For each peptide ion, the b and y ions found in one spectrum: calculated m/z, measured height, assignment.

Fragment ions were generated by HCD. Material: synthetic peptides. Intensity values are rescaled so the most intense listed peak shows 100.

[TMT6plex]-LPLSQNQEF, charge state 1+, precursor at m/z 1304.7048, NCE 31
343.2543 ... 100 <b1>
440.3070 ... 24 <b2>
553.3911 ... 40 <b3>
640.4232 ... 48 <b4>
768.4817 ... 25 <b5>
882.5247 ... 48 <b6>
962.4578 ... 92 <y8>
1010.5832 ... 26 <b7>
1139.6259 ... 46 <b8>

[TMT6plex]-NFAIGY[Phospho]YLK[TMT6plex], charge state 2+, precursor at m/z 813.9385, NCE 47
344.2131 ... 100 <b1>
376.2757 ... 48 <y1>
489.3598 ... 16 <y2>
491.2816 ... 71 <b2>
562.3187 ... 64 <b3>
652.4232 ... 11 <y3>
675.4027 ... 14 <b4>
732.4242 ... 17 <b5>
952.4742 ... 3 <y5>
975.4539 ... 4 <b6>

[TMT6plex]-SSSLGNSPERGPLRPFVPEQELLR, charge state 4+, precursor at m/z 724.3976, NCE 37
175.1190 ... 79 <y1>
317.2022 ... 7 <b1>
401.2871 ... 21 <y3>
442.7455 ... 21 <y7²⁺>
491.2663 ... 21 <b3>
556.6390 ... 36 <b14³⁺>
603.0161 ... 21 <y15³⁺>
604.3503 ... 21 <b4>
622.8253 ... 14 <b10²⁺>
638.0128 ... 7 <b16³⁺>
651.3360 ... 7 <b11²⁺>
658.3882 ... 29 <y5>
661.3718 ... 36 <b5>
671.0356 ... 21 <b17³⁺>
678.3812 ... 14 <y17³⁺>
746.4007 ... 36 <b19³⁺>
756.4044 ... 21 <b13²⁺>
775.4147 ... 29 <b6>
787.4308 ... 14 <y6>
789.0869 ... 21 <b20³⁺>
797.4592 ... 7 <y13²⁺>
832.1011 ... 79 <b21³⁺>
834.4550 ... 14 <b14²⁺>
860.1294 ... 14 <y23³⁺>
862.4468 ... 21 <b7>
869.7958 ... 36 <b22³⁺>
884.4836 ... 100 <y7>
907.4905 ... 36 <b23³⁺>
983.5520 ... 14 <y8>
1088.5421 ... 7 <b9>
1227.6732 ... 36 <y10>

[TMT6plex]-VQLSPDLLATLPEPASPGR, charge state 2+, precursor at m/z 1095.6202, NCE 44
175.1190 ... 18 <y1>
232.1404 ... 2 <y2>
329.1932 ... 22 <y3>
329.2386 ... 75 <b1>
416.2252 ... 9 <y4>
457.2972 ... 100 <b2>
487.2623 ... 1 <y5>
570.3813 ... 32 <b3>
584.3151 ... 70 <y6>
657.4133 ... 29 <b4>
713.3577 ... 2 <y7>
767.4172 ... 1 <y15²⁺>
810.4105 ... 20 <y8>
869.4930 ... 35 <b6>
923.4945 ... 7 <y9>
982.5771 ... 16 <b7>
1024.5422 ... 4 <y10>
1166.6982 ... 4 <b9>
1208.6633 ... 5 <y12>
1267.7460 ... 1 <b10>
1321.7474 ... 20 <y13>
1533.8271 ... 8 <y15>
1620.8591 ... 3 <y16>
1733.9432 ... 2 <y17>